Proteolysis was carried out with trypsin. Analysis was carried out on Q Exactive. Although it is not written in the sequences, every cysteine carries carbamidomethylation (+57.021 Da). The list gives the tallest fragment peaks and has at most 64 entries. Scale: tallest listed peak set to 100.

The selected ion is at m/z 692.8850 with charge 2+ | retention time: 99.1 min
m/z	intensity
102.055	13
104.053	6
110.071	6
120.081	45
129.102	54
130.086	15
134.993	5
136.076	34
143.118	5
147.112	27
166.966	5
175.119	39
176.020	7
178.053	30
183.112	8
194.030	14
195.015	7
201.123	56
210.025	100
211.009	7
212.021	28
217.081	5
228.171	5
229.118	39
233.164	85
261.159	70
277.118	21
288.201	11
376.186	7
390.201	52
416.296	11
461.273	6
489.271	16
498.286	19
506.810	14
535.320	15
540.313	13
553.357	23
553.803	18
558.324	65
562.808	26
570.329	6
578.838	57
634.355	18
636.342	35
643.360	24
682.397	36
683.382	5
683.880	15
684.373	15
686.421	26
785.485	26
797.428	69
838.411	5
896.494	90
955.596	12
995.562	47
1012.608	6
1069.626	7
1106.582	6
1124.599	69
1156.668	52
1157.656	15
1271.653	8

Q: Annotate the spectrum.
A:
ion	m/z
y1	175.12
y2	288.20
y3	416.30
y4	553.36
y5	682.40
y6	797.43
y7	896.49
y8	995.56
y8²⁺	498.29
y9	1124.60
y9²⁺	562.81
y10	1271.65
y10²⁺	636.34
b2	261.16
b3	390.20
b4	489.27
y9-H2O	1106.58
y9-H2O²⁺	553.80
b5-H2O	570.33
a2	233.16
a4	461.27
parent-H2O²⁺	683.88
parent-NH3²⁺	684.37
int. EV-CO	201.12
int. EV	229.12
int. FE	277.12
int. FEV	376.19
E immonium	102.06
H immonium	110.07
F immonium	120.08

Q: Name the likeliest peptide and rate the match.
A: LFEVVDEHKLR
Confidence in the match: 99%

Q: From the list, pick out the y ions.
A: y1, y2, y3, y4, y5, y6, y7, y8, y9 and y10.

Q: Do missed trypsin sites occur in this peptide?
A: Yes: after K9 (1 in all).